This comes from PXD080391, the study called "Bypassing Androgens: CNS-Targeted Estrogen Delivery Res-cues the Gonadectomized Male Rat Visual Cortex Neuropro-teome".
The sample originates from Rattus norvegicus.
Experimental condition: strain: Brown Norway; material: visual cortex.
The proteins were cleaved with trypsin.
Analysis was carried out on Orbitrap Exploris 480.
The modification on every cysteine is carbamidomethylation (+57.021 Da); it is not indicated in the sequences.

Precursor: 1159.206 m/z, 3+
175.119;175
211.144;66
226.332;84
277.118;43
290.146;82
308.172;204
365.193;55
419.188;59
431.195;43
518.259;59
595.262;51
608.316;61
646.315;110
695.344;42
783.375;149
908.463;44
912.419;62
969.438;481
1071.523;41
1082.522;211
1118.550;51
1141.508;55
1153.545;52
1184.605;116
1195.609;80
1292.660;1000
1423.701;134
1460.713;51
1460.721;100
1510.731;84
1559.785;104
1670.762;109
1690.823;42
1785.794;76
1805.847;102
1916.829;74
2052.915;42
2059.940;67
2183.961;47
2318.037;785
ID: AVHGKDGKDYIFEVMDCSMPLIGEHQVEDR (prob. 0.99)
Calculated mass: 3474.6006 Da
Intensity explained: 76%
Bond coverage: 23 of 29
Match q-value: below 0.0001
Protein: Synapsin-2 (Syn2, Q63537)
Position in protein: 375-404
Taxon: Rattus norvegicus
Precursor neutral mass: 3474.596 Da
Stretches of unproven order: A1-H3, K5-D6, G7-D9, F12-E13
Peak assignments: 1292.660 -> y11, 969.438 -> y8, 1082.522 -> y9, 308.172 -> b3, 175.119 -> y1, 783.375 -> y6, 1423.701 -> y12, 1184.605 -> b11, 646.315 -> y5, 1670.762 -> y14, 1559.785 -> b14, 1805.847 -> b16, 1460.721 -> b13, 1510.731 -> y13, 290.146 -> y2, 1195.609 -> y10, 1785.794 -> y15, 1916.829 -> y16, 211.144 -> internal PL, 912.419 -> y7, 608.316 -> b6, 518.259 -> y4, 419.188 -> y3, 365.193 -> b4, 2183.961 -> b19, 908.463 -> b9, 277.118 -> internal FE, 1690.823 -> b15, 2052.915 -> b18, 1071.523 -> b10